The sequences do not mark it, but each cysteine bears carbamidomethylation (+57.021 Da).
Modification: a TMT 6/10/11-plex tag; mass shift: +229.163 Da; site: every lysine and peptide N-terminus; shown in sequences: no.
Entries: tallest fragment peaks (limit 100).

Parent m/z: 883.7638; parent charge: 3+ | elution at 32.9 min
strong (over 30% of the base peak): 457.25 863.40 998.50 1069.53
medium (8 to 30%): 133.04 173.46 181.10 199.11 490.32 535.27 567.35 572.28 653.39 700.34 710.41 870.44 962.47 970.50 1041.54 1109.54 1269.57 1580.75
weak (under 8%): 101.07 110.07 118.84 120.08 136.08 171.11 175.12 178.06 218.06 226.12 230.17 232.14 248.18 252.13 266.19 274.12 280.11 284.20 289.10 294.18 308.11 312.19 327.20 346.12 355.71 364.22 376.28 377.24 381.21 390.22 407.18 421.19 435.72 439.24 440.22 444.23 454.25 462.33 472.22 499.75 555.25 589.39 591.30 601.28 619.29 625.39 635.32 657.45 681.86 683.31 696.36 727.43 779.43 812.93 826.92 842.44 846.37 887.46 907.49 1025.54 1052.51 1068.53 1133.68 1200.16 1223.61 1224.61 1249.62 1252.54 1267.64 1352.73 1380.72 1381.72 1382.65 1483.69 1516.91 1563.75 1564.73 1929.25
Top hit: FLYGCQAPTICFVYQDPQGR
Assignment confidence: 0.99
Modifications: only the fixed ones; Chemical formula: C117[13C]4H178N29[15N]O33S2; Explained intensity: 81%; Protein: DNA damage-binding protein 1 (DDB1, Q16531); Protein positions: 169-188; Taxon: Homo sapiens; Precursor neutral mass: 2648.270 Da; Order not fixed by the main ion series: P17-Q18
Peaks accounted for: y1 +R at 175.12, y2 +G at 232.14, y4 +PQ at 457.25, y5 +D at 572.28, y6 +Q at 700.34, y7 +Y at 863.40, y8 +V at 962.47, y9 +F at 1109.54, y10 +C at 1269.57, y11 +I at 1382.65, y12 +T at 1483.69, y13 +P at 1580.75, b1 +F at 377.24, b2 +L at 490.32, b3 +Y at 653.39, b4 +G at 710.41, b5 +C at 870.44, b6 +Q at 998.50, b7 +A at 1069.53, b9 +PT at 1267.64, b10 +I at 1380.72, y4-H2O at 439.24, y4-NH3 at 440.22, y5-NH3 at 555.25, y6-NH3 at 683.31, y7-NH3 at 846.37, y10-NH3 at 1252.54, b7-NH3 at 1052.51, b9-H2O at 1249.62, a2 at 462.33, a3 at 625.39, a5 at 842.44, a6 at 970.50, a7 at 1041.54, a10 at 1352.73, PT-CO internal at 171.11, PT-H2O internal at 181.10, PT internal at 199.11, GC internal at 218.06, PQ internal at 226.12, IC internal at 274.12, CF-CO internal at 280.11, CQ internal at 289.10, PTI-H2O internal at 294.18, CF internal at 308.11, PTI internal at 312.19, GCQ internal at 346.12, CFV internal at 407.18, ICF internal at 421.19, PTIC internal at 472.22, PTICF internal at 619.29, immonium Q at 101.07, immonium F at 120.08, immonium C(cam) at 133.04, immonium Y at 136.08, whole tag at 230.17, b10 M+1 at 1381.72

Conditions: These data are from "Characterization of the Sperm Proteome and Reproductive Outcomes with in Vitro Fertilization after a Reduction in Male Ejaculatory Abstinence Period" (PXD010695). The sample was prepared from Homo sapiens. Recorded for this sample: material: sperm from semen; clinical group: normal. Peptides were produced with trypsin as the protease. Acquired on Orbitrap Fusion with HCD.